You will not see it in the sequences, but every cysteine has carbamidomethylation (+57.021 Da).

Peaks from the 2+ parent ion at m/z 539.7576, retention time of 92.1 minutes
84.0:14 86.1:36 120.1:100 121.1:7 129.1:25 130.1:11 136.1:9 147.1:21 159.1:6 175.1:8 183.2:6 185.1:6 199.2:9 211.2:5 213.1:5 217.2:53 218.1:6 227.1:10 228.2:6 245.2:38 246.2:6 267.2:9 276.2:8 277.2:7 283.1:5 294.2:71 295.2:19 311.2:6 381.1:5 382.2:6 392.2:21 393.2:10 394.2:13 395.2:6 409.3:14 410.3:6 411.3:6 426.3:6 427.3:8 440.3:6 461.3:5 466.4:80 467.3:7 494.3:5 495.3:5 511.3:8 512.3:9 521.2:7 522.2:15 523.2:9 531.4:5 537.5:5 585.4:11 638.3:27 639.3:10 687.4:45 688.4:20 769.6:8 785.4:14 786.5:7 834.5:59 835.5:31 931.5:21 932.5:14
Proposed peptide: FPFFMDFK, 98%
Modifications: none
Formula: C56H71N9O11S
Calculated monoisotopic mass: 1077.4994 Da
Precursor error: +1.2 ppm
Matched intensity: 53%
Backbone bonds with an ion: 6 of 7
Protein match: Kinesin motor domain-containing protein (TGME49_267370, S8EYX5)
Position in protein: 2365-2372
Observed mass: 1077.501 Da
Residues the ladder does not order: F4-M5
Annotated peaks:
129.1,y1-H2O
147.1,y1
217.2,a2
227.1,b2-H2O
245.2,b2
276.2,y2-H2O
294.2,y2
392.2,b3
409.3,y3
466.4,y7(2+)
511.3,a4
521.2,b4-H2O
687.4,y5
688.4,y5 iso1
785.4,b6
786.5,b6 iso1
834.5,y6
835.5,y6 iso1
931.5,y7

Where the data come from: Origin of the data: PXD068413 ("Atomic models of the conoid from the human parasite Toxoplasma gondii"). The sample material stems from Toxoplasma gondii. For digestion, trypsin was used. Measurements were performed with Orbitrap Eclipse as the instrument. Fragments were measured at unit resolution, so match them within 0.5 m/z.